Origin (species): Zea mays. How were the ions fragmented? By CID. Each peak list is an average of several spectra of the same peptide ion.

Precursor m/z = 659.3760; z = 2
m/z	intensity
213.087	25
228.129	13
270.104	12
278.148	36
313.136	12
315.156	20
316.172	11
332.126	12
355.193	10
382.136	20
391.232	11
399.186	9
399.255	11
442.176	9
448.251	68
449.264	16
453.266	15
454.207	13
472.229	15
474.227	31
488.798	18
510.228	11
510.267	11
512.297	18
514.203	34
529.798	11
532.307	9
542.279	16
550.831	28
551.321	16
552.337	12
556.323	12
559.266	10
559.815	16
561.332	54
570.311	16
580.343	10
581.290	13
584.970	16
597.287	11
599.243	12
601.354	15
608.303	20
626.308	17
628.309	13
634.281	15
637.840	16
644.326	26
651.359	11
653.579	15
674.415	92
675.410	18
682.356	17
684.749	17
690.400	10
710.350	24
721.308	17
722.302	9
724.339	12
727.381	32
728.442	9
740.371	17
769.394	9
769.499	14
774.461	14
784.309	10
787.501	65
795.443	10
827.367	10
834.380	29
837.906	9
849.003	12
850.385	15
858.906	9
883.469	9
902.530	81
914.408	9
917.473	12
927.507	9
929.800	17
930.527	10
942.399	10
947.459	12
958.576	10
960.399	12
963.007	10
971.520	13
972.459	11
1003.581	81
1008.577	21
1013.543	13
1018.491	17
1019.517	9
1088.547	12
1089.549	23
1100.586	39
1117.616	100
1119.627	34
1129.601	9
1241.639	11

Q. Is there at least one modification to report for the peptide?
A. No, nothing to report.

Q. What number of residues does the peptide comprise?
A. The peptide is 12 residues long.

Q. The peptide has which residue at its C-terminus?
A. K (lysine).

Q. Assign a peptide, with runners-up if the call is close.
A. SLNTDILLGLMK
How sure: 0.99

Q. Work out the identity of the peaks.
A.
- y(2), 278.148
- b(3), 315.156
- y(3), 391.232
- b(4)-NH3, 399.186
- y(4), 448.251
- b(5)-NH3, 514.203
- y(5), 561.332
- b(6)-H2O, 626.308
- b(6), 644.326
- y(6), 674.415
- y(6) M+1, 675.410
- b(7)-NH3, 740.371
- y(7), 787.501
- y(8), 902.530
- b(9), 927.507
- y(9), 1003.581
- y(10)-NH3, 1100.586
- y(10), 1117.616